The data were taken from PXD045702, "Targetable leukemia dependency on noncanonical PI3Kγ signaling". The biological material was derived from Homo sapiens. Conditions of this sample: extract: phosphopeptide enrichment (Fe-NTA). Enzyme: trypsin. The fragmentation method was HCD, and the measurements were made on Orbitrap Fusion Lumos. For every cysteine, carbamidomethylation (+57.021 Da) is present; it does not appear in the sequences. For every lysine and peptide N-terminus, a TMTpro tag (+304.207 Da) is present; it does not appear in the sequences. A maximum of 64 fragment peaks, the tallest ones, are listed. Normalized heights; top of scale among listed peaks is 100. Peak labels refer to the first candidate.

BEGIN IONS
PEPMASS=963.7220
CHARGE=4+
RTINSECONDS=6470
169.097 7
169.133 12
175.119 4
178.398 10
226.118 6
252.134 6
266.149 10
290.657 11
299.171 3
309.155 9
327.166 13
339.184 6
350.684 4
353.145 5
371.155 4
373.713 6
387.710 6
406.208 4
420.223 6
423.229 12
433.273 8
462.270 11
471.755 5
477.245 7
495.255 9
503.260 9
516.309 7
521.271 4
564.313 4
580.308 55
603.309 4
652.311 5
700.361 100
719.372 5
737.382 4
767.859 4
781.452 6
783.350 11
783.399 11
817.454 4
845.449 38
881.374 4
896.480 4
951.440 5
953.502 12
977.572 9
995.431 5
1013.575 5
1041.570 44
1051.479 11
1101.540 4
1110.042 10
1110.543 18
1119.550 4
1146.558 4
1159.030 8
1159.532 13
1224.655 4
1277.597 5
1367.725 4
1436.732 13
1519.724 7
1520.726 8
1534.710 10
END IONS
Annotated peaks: 175.119 y1; 603.309 y5; 700.361 y6; 350.684 y6(2+); 881.374 y7; 1051.479 y9; 1534.710 y14; 767.859 y14(2+); 1159.030 y22(2+); 433.273 b2; 580.308 b3; 845.449 b6; 1041.570 b8; 1367.725 b12; 783.399 y7-98; 896.480 y8-98; 953.502 y9-98; 1146.558 y10-18; 1224.655 y12-98; 1436.732 y14-98; 1110.042 y22-98(2+); 516.309 b3-64; 781.452 b6-64; 977.572 b8-64; 817.454 a6; 1013.575 a8; 169.097 int PA; 226.118 int PAG; 252.134 int PPG; 266.149 int PPA; 327.166 int PAGT; 371.155 int PDGT; 420.223 int PAPPG; 462.270 int PPAPV; 495.255 int PAGTPA; 521.271 int PPGPAT; 1110.543 y22-98(2+)+i; 1159.532 y22(2+)+i
ID: GAM(ox)PPAPVPAGTPAPPGPATMMPDGTLGLT(ph)PPTTER (confidence 0.90)
Modifications: oxidation on M3 and phosphorylation on T30
Theoretical neutral mass: 3850.8670 Da
Precursor mass error: -2.1 ppm
Intensity explained: 74%
Backbone bonds with an ion: 12 of 35
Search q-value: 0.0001
Source protein: Non-POU domain-containing octamer-binding protein (NONO, Q15233)
Position in protein: 399-434
Residues whose order the peaks leave open: G1-A2, P4-A6, P7-V8, P9-T12, P13-A14, P15-M22, P23-L27, G28-L29, P32-E35